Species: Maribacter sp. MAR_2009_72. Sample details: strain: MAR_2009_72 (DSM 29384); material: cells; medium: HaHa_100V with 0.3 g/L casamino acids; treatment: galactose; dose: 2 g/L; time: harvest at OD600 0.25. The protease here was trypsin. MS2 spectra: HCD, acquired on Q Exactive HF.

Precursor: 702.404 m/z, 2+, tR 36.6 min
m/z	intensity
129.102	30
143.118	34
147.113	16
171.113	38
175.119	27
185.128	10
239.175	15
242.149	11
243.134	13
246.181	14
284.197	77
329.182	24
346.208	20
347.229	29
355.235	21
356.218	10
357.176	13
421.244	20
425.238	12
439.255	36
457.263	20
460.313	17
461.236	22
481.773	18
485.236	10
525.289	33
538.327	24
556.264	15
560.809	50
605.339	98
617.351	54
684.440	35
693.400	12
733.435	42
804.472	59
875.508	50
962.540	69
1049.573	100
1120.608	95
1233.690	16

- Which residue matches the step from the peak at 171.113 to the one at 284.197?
  The spacing of 113.084 matches leucine or isoleucine (L/I), whose residue mass is 113.084.

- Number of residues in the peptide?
  Peptide length = 14 residues.

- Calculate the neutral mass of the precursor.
  The value is 1402.793 Da, the product of (m/z − 1.00728) and 2.

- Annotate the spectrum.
  175.119 → y1
605.339 → y5
733.435 → y6
804.472 → y7
875.508 → y8
962.540 → y9
481.773 → y9++
1049.573 → y10
525.289 → y10++
1120.608 → y11
560.809 → y11++
1233.690 → y12
617.351 → y12++
171.113 → b2
284.197 → b3
355.235 → b4
143.118 → a2
693.400 → precursor-H2O++
185.128 → int(IA)

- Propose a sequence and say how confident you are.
  GIIASSAAKPFSVR
Estimated confidence: very high, 99%